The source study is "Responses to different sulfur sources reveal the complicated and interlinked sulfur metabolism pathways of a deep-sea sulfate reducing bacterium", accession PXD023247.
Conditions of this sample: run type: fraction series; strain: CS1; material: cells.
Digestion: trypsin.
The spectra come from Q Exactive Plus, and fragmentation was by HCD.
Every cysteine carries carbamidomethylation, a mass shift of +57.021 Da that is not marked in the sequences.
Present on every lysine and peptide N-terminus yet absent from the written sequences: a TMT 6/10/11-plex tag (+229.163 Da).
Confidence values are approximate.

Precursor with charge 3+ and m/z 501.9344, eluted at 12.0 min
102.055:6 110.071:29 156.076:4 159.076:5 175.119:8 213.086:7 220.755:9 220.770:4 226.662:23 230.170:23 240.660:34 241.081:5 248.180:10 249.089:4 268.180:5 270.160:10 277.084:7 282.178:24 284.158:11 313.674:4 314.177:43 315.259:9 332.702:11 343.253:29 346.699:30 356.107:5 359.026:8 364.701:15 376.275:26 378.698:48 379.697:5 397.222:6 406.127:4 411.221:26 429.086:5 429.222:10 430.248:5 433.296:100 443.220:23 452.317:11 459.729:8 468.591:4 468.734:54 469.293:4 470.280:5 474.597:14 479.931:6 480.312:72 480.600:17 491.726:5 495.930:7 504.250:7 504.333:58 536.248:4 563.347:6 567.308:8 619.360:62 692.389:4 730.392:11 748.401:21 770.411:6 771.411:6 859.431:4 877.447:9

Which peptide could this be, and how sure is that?
IHM[+15.9949]EEDAGK, firm

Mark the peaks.
102.055 is imm. E, 110.071 is imm. H, 230.170 is tag ion, 240.660 is b(2)(2+), 249.089 is internal M[+15.9949]E-CO, 277.084 is internal M[+15.9949]E, 314.177 is b(3)(2+), 315.259 is a(1), 343.253 is b(1), 376.275 is y(1), 378.698 is b(4)(2+), 406.127 is internal M[+15.9949]EE, 433.296 is y(2), 443.220 is b(5)(2+), 452.317 is a(2), 480.312 is b(2), 480.600 is p-CH4SO(3+), 491.726 is b(6)-H2O(2+), 495.930 is p-H2O(3+), 504.333 is y(3), 536.248 is b(7)(2+), 563.347 is b(3)-CH4SO, 619.360 is y(4), 692.389 is b(4)-CH4SO, 730.392 is y(5)-H2O, 748.401 is y(5), 859.431 is y(6)-H2O, 877.447 is y(6)

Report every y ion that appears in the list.
y1, y2, y3, y4, y5 and y6.

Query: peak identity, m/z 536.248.
The peak at m/z 536.248 is b(7)(2+): the first 7 residues (IHMEEDA), charge 2+.